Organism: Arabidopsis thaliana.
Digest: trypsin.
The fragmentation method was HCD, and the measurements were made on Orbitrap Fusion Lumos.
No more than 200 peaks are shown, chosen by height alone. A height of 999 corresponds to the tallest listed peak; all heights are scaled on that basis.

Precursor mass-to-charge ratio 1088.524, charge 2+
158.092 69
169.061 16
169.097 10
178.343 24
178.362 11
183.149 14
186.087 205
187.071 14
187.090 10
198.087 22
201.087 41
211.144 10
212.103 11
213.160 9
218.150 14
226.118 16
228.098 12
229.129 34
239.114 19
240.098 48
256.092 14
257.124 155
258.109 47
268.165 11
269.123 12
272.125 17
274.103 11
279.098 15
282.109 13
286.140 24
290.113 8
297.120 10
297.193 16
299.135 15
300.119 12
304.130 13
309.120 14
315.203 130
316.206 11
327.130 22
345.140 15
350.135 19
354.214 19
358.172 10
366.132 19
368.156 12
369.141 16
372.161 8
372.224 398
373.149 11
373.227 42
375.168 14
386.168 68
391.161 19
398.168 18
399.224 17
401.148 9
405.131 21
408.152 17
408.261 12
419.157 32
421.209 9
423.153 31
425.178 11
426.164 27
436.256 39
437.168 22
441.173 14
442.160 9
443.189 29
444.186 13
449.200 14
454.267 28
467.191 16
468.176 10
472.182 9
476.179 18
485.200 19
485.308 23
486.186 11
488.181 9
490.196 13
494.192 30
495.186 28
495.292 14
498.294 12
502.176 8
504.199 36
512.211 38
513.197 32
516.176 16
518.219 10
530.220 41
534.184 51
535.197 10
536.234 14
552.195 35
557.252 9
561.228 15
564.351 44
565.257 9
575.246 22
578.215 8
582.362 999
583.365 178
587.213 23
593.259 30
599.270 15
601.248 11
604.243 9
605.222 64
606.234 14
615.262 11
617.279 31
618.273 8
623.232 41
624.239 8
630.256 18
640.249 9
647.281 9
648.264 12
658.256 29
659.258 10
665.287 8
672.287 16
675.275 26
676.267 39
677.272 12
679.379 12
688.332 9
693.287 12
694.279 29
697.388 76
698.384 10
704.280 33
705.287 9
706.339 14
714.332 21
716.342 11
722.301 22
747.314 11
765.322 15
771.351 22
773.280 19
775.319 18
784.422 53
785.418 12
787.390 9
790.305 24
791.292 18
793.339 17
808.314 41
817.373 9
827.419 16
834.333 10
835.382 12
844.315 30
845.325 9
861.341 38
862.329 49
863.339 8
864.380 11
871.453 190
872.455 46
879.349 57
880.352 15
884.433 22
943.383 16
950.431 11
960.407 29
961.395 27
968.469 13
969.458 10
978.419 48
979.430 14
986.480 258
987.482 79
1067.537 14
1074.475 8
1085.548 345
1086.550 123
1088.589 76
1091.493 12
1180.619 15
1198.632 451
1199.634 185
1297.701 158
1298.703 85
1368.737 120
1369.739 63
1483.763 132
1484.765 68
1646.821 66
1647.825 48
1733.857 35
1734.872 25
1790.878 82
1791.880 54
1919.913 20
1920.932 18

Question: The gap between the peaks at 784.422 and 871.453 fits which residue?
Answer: Observed 87.031, residue mass 87.032, matched to serine (S).

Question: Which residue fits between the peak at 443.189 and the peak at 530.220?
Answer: The separation is 87.031, consistent with serine (S) at residue mass 87.032.

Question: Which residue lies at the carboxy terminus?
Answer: Lysine (K).

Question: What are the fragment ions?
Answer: 218.150 [y2 +AK], 315.203 [y3 +P], 372.224 [y4 +G], 485.308 [y5 +I], 582.362 [y6 +P], 697.388 [y7 +D], 784.422 [y8 +S], 871.453 [y9 +S], 986.480 [y10 +D], 1085.548 [y11 +V], 1198.632 [y12 +I], 1297.701 [y13 +V], 1368.737 [y14 +A], 1483.763 [y15 +D], 1646.821 [y16 +Y], 1733.857 [y17 +S], 1790.878 [y18 +G], 1919.913 [y19 +E], 186.087 [b2 +NA], 257.124 [b3 +A], 386.168 [b4 +E], 443.189 [b5 +G], 530.220 [b6 +S], 693.287 [b7 +Y], 808.314 [b8 +D], 879.349 [b9 +A], 978.419 [b10 +V], 1091.493 [b11 +I], 297.193 [y3-H2O], 354.214 [y4-H2O], 679.379 [y7-H2O], 968.469 [y10-H2O], 969.458 [y10-NH3], 1067.537 [y11-H2O], 1180.619 [y12-H2O], 169.061 [b2-NH3], 239.114 [b3-H2O], 240.098 [b3-NH3], 368.156 [b4-H2O], 369.141 [b4-NH3], 425.178 [b5-H2O], 426.164 [b5-NH3], 512.211 [b6-H2O], 513.197 [b6-NH3], 675.275 [b7-H2O], 790.305 [b8-H2O], 791.292 [b8-NH3], 861.341 [b9-H2O], 862.329 [b9-NH3], 960.407 [b10-H2O], 961.395 [b10-NH3], 1074.475 [b11-NH3], 158.092 [a2], 229.129 [a3], 358.172 [a4], 665.287 [a7], 169.097 [internal PA], 183.149 [internal PI-CO], 187.071 [internal EG], 201.087 [internal AE], 211.144 [internal PI], 213.160 [internal VI], 226.118 [internal GPA], 256.092 [internal EGS-H2O], 258.109 [internal AEG], 268.165 [internal PIG], 272.125 [internal AAE], 274.103 [internal EGS], 279.098 [internal YD], 282.109 [internal SDP-H2O], 286.140 [internal DAV], 300.119 [internal SDP], 345.140 [internal AEGS], 350.135 [internal YDA], 366.132 [internal SYD], 399.224 [internal DAVI], 423.153 [internal GSYD], 436.256 [internal PIGPA], 437.168 [internal EGSY], 187.090 [b2 isotope], 316.206 [y3 isotope], 373.227 [y4 isotope], 583.365 [y6 isotope], 785.418 [y8 isotope], 863.339 [b9-NH3 isotope], 872.455 [y9 isotope], 880.352 [b9 isotope], 979.430 [b10 isotope], 987.482 [y10 isotope], 1086.550 [y11 isotope], 1199.634 [y12 isotope], 1298.703 [y13 isotope], 1369.739 [y14 isotope], 1484.765 [y15 isotope], 1647.825 [y16 isotope], 1734.872 [y17 isotope], 1791.880 [y18 isotope], 1920.932 [y19 isotope]

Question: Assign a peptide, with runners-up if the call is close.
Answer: NAAEGSYDAVIVDSSDPIGPAK, probability 99%

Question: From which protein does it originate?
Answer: Spermidine synthase 1 (SPDSYN1, Q9ZUB3), residues 189 to 210 (not unique: other genes encoding it, 2).

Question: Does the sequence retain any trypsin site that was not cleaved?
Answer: There are none.